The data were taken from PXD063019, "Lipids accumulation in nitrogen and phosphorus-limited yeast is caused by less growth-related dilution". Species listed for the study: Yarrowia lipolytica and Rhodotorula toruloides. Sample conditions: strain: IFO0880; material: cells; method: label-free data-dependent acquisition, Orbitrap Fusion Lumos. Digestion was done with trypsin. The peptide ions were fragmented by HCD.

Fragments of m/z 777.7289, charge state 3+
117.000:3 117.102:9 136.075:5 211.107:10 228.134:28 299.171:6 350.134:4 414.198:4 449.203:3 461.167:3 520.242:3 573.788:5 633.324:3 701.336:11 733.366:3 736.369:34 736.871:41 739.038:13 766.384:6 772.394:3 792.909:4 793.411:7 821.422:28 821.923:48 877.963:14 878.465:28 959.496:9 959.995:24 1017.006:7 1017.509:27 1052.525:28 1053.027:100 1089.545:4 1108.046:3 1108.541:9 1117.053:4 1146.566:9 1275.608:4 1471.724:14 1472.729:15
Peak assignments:
701.336  y5
1089.545  y8 +PYK
1146.566  y9 +G
573.788  y9^2
1275.608  y10 +E
1471.724  y12 +PV
736.369  y12^2
792.909  y13^2 +L
821.422  y14^2 +G
877.963  y15^2 +L
959.496  y16^2 +Y
1017.006  y17^2 +D
1052.525  y18^2 +A
228.134  b2 +VQ
299.171  b3 +A
414.198  b4 +D
1108.046  y19-NH3^2
211.107  b2-NH3
350.134  internal ADY
449.203  internal DYLG
136.075  imm(Y)
736.871  y12^2+i
793.411  y13^2+i
821.923  y14^2+i
878.465  y15^2+i
1472.729  y12+i
ID: VQADYLGLPVEGPYKPEHYR
Match probability: 99%
Formula: C108H159N27O31
Precursor error: -2.0 ppm
Matched intensity: 64%
Bond coverage: 11 of 19